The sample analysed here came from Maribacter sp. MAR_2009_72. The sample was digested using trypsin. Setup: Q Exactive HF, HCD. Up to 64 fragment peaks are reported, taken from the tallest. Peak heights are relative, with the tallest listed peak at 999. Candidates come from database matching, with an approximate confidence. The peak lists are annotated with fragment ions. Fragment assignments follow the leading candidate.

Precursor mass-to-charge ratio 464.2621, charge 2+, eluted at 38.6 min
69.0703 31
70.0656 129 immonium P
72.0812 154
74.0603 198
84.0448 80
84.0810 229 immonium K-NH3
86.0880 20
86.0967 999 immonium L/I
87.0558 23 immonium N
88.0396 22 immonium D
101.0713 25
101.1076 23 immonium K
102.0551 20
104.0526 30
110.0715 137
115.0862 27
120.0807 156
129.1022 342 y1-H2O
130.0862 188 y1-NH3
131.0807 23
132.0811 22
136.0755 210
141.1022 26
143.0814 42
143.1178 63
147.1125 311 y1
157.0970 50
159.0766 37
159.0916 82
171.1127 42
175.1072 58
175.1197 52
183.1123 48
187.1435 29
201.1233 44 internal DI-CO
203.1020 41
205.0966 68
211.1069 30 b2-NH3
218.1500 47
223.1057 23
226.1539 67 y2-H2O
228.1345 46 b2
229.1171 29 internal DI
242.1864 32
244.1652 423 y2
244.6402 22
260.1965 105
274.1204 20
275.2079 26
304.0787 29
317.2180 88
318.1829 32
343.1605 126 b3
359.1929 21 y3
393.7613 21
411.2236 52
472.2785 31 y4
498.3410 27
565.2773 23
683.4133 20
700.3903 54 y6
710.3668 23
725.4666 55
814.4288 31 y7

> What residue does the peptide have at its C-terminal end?
Lysine [K].

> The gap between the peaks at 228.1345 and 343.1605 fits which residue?
The gap amounts to 115.0260; the matching residue is aspartate (D) at residue mass 115.0269.

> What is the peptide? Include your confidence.
INDILDPK - high, 99%

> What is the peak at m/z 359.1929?
At m/z 359.1929: y3, corresponding to the last 3 residues (DPK), charge 1+.